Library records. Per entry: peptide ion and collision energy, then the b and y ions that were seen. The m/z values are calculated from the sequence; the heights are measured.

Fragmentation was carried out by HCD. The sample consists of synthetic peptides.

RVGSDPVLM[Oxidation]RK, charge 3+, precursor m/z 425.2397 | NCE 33
147.1128 Th / 2 "y1"
256.1768 Th / 1 "b2"
282.1703 Th / 2 "y4^2"
303.2139 Th / 2 "y2"
306.6586 Th / 4 "b6^2"
313.1983 Th / 2 "b3"
380.2309 Th / 12 "y6^2"
400.2303 Th / 6 "b4"
450.2493 Th / 7 "y3"
515.2573 Th / 100 "b5"
563.3334 Th / 30 "y4"
612.3100 Th / 17 "b6"
662.4018 Th / 7 "y5"
711.3784 Th / 6 "b7"
759.4545 Th / 2 "y6"

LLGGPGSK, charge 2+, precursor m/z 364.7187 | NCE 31
147.1128 Th / 6 "y1"
227.1754 Th / 7 "b2"
234.1448 Th / 10 "y2"
291.1663 Th / 3 "y3"
308.1767 Th / 4 "y7^2"
388.2191 Th / 32 "y4"
445.2405 Th / 15 "y5"
502.2620 Th / 100 "y6"
615.3461 Th / 33 "y7"

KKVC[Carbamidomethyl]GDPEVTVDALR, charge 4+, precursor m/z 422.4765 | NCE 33
129.1022 Th / 26 "b2^2"
175.1190 Th / 55 "y1"
257.1972 Th / 2 "b2"
287.1714 Th / 3 "y5^2"
288.2030 Th / 16 "y2"
337.6952 Th / 2 "y6^2"
344.6760 Th / 8 "b6^2"
356.2656 Th / 3 "b3"
359.2401 Th / 47 "y3"
393.2024 Th / 8 "b7^2"
457.7237 Th / 38 "b8^2"
474.2671 Th / 100 "y4"
507.2579 Th / 9 "b9^2"
516.2963 Th / 3 "b4"
557.7906 Th / 3 "y10^2"
573.3355 Th / 36 "y5"
674.3832 Th / 20 "y6"
688.3447 Th / 17 "b6"
914.4400 Th / 9 "b8"
1013.5084 Th / 2 "b9"

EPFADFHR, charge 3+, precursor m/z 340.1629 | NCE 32
156.5926 Th / 19 "y2^2"
175.1190 Th / 65 "y1"
230.1268 Th / 38 "y3^2"
287.6403 Th / 21 "y4^2"
312.1779 Th / 65 "y2"
323.1588 Th / 23 "y5^2"
396.6930 Th / 6 "y6^2"
459.2463 Th / 100 "y3"
574.2732 Th / 87 "y4"
645.3104 Th / 73 "y5"
792.3787 Th / 7 "y6"

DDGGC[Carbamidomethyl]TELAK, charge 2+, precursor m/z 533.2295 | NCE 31
147.1128 Th / 42 "y1"
218.1499 Th / 27 "y2"
231.0612 Th / 48 "b2"
288.0826 Th / 12 "b3"
331.2340 Th / 20 "y3"
345.1041 Th / 5 "b4"
361.1811 Th / 12 "y6^2"
418.2025 Th / 9 "y8^2"
460.2766 Th / 10 "y4"
561.3243 Th / 37 "y5"
721.3549 Th / 44 "y6"
778.3763 Th / 31 "y7"
835.3978 Th / 100 "y8"

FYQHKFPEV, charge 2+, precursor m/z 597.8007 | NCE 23
118.0863 Th / 4 "y1"
247.1288 Th / 4 "y2"
311.1390 Th / 19 "b2"
344.1816 Th / 68 "y3"
378.7056 Th / 2 "y6^2"
439.1976 Th / 15 "b3"
442.7349 Th / 27 "y7^2"
474.7400 Th / 11 "b7^2"
491.2500 Th / 15 "y4"
524.2665 Th / 28 "y8^2"
539.2612 Th / 100 "b8^2"
576.2565 Th / 11 "b4"
619.3450 Th / 23 "y5"
704.3515 Th / 21 "b5"
756.4039 Th / 46 "y6"
851.4199 Th / 64 "b6"
884.4625 Th / 27 "y7"
948.4727 Th / 3 "b7"
1077.5153 Th / 6 "b8"

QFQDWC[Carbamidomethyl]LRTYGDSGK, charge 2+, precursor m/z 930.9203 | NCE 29
147.1128 Th / 34 "y1"
204.1343 Th / 29 "y2"
276.1343 Th / 20 "b2"
291.1663 Th / 100 "y3"
404.1928 Th / 20 "b3"
406.1932 Th / 19 "y4"
463.2147 Th / 27 "y5"
519.2198 Th / 18 "b4"
626.2780 Th / 19 "y6"
671.8141 Th / 66 "y11^2"
727.3257 Th / 14 "y7"
793.3568 Th / 30 "y13^2"
866.8911 Th / 26 "y14^2"
883.4268 Th / 36 "y8"
996.5109 Th / 24 "y9"
1156.5415 Th / 42 "y10"
1342.6208 Th / 51 "y11"
1457.6478 Th / 42 "y12"
1570.6743 Th / 33 "b12"
1585.7064 Th / 34 "y13"

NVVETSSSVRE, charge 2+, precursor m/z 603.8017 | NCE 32
214.1186 Th / 46 "b2"
304.1616 Th / 3 "y2"
313.1870 Th / 15 "b3"
403.2299 Th / 2 "y3"
442.2296 Th / 3 "b4"
490.2620 Th / 4 "y4"
577.2940 Th / 13 "y5"
664.3260 Th / 22 "y6"
765.3737 Th / 51 "y7"
894.4163 Th / 78 "y8"
993.4847 Th / 100 "y9"

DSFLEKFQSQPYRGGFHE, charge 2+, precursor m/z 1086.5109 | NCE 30
203.0663 Th / 3 "b2"
285.1194 Th / 44 "y2"
350.1347 Th / 51 "b3"
432.1878 Th / 7 "y3"
463.2187 Th / 32 "b4"
489.2092 Th / 6 "y4"
546.2307 Th / 17 "y5"
592.2613 Th / 23 "b5"
702.3318 Th / 15 "y6"
720.3563 Th / 6 "b6"
790.8839 Th / 55 "y13^2"
855.4052 Th / 21 "y14^2"
865.3951 Th / 4 "y7"
867.4247 Th / 32 "b7"
911.9472 Th / 25 "y15^2"
944.4548 Th / 8 "b16^2"
962.4479 Th / 100 "y8"
985.4814 Th / 14 "y16^2"
995.4833 Th / 14 "b8"
1012.9843 Th / 74 "b17^2"
1028.9974 Th / 51 "y17^2"
1082.5153 Th / 6 "b9"
1090.5065 Th / 16 "y9"
1177.5385 Th / 50 "y10"
1210.5739 Th / 11 "b10"
1305.5970 Th / 34 "y11"
1452.6655 Th / 30 "y12"
1580.7605 Th / 4 "y13"

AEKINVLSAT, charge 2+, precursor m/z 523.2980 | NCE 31
120.0655 Th / 95 "y1"
191.1026 Th / 50 "y2"
201.0870 Th / 19 "b2"
278.1347 Th / 13 "y3"
328.1923 Th / 8 "b6^2"
329.1819 Th / 14 "b3"
428.2504 Th / 22 "b8^2"
442.2660 Th / 24 "b4"
556.3090 Th / 24 "b5"
655.3774 Th / 100 "b6"
768.4614 Th / 42 "b7"
845.5091 Th / 15 "y8"
855.4935 Th / 27 "b8"
926.5306 Th / 13 "b9"

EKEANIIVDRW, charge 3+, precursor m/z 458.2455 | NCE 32
205.0972 Th / 3 "y1"
258.1448 Th / 2 "b2"
361.1983 Th / 17 "y2"
387.1874 Th / 2 "b3"
458.2245 Th / 4 "b4"
476.2252 Th / 19 "y3"
572.2675 Th / 13 "b5"
575.2936 Th / 100 "y4"
685.3515 Th / 12 "b6"
688.3777 Th / 31 "y5"
798.4356 Th / 2 "b7"

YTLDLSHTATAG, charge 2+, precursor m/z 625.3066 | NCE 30
147.0764 Th / 2 "y2"
248.1241 Th / 8 "y3"
265.1183 Th / 100 "b2"
319.1612 Th / 1 "y4"
415.7058 Th / 1 "b7^2"
420.2089 Th / 4 "y5"
466.2296 Th / 7 "b8^2"
493.2293 Th / 20 "b4"
501.7482 Th / 6 "b9^2"
557.2678 Th / 19 "y6"
606.3134 Th / 3 "b5"
644.2998 Th / 22 "y7"
757.3839 Th / 16 "y8"
830.4043 Th / 4 "b7"
872.4108 Th / 47 "y9"
931.4520 Th / 8 "b8"
985.4949 Th / 69 "y10"
1002.4891 Th / 15 "b9"
1086.5426 Th / 19 "y11"

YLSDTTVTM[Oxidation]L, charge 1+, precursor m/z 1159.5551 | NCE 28
277.1547 Th / 20 "b2"
279.1373 Th / 35 "y2"
364.1867 Th / 15 "b3"
380.1850 Th / 100 "y3"
479.2137 Th / 20 "b4"
479.2534 Th / 15 "y4"
580.2613 Th / 30 "b5"
681.3090 Th / 39 "b6"
780.3774 Th / 32 "b7"
796.3757 Th / 3 "y7"
881.4251 Th / 21 "b8"
883.4077 Th / 7 "y8"
1028.4604 Th / 14 "b9"